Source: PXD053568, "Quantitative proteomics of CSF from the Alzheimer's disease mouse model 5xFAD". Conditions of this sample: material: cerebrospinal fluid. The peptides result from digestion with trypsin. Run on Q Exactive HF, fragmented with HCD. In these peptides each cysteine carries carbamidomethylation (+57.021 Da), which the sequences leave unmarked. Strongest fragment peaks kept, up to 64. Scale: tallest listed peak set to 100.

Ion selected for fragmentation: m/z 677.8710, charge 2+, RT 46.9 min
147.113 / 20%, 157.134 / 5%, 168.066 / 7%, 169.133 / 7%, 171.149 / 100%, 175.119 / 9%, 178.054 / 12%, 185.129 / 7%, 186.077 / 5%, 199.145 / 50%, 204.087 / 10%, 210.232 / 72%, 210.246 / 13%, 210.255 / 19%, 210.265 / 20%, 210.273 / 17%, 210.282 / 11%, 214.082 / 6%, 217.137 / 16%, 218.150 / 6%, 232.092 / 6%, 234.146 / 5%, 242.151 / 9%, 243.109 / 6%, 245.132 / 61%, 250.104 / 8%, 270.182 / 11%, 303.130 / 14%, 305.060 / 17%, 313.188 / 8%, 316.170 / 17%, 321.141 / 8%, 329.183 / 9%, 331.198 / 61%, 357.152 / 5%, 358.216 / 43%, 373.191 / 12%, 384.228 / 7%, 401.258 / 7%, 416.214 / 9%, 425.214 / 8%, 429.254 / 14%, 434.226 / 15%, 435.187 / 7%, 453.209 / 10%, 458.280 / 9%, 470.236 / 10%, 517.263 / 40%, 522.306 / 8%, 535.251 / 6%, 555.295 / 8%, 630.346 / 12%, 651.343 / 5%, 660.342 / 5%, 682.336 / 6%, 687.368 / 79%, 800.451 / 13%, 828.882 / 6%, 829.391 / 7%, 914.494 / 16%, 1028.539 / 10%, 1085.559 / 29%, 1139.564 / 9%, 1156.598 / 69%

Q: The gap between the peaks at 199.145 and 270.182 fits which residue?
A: The distance between the peaks is 71.037, which fits the residue mass of alanine (A), 71.037.

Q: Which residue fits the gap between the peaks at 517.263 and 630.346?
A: A residue mass of 113.084, that of leucine or isoleucine (L/I), matches the observed gap of 113.083.

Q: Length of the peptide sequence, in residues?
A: Peptide length = 14 residues.

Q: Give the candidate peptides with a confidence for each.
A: VVAGNNIGIGEPSK
Assignment confidence: 0.99
Also possible: none

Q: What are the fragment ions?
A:
147.113	y1
171.149	a2
199.145	b2
234.146	y2
243.109	internal AGN
270.182	b3
313.188	y3-H2O
331.198	y3
357.152	internal AGNN
517.263	y5
555.295	b6
630.346	y6
651.343	b7-NH3
687.368	y7
800.451	y8
914.494	y9
1028.539	y10
1085.559	y11
1139.564	y12-NH3
1156.598	y12

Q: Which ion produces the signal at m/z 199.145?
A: At m/z 199.145: b2, corresponding to the first 2 residues (VV), charge 1+.